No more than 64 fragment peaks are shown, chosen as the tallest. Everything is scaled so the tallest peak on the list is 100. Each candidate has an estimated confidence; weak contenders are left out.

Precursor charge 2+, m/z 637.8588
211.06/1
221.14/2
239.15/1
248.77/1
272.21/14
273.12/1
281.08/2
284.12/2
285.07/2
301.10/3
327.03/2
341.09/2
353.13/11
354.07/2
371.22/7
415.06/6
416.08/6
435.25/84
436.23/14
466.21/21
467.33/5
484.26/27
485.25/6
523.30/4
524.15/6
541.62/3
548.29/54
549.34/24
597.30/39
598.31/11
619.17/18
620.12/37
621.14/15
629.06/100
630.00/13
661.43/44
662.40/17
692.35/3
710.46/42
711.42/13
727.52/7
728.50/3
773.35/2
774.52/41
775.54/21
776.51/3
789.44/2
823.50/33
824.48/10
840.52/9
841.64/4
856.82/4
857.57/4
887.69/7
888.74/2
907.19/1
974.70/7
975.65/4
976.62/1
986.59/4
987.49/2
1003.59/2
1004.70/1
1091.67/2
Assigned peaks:
y2 272.21
b2-NH3 284.12
b2 301.10
b3-NH3 371.22
y3 435.25
y3 isotope 436.23
b4-NH3 484.26
b4-NH3 isotope 485.25
y4 548.29
y4 isotope 549.34
b5-NH3 597.30
b5-NH3 isotope 598.31
precursor-H2O 2+ 629.06
y5 661.43
y5 isotope 662.40
b6 727.52
b6 isotope 728.50
y6 774.52
y6 isotope 775.54
b7-NH3 823.50
b7-NH3 isotope 824.48
b7 840.52
b7 isotope 841.64
y7 887.69
y7 isotope 888.74
y8 974.70
b8-NH3 986.59
b8-NH3 isotope 987.49
b8 1003.59
b8 isotope 1004.70
Proposed peptide: QD[Carbamidomethyl]SILIIYPR (confidence 70%)
Observed mass: 1273.703 Da

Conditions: This one is from Saccharomyces cerevisiae. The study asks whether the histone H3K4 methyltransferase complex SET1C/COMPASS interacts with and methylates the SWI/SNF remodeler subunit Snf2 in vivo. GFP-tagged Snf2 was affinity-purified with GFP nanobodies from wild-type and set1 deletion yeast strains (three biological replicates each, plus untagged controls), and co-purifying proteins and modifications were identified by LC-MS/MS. Conditions of this sample: material: Snf2-GFP affinity purification; extract: GFP nanobody pull-down, in-gel trypsin digest. The digesting enzyme was trypsin. Recorded on Orbitrap Fusion. Fragment masses are of low resolution, good to about 0.5 m/z.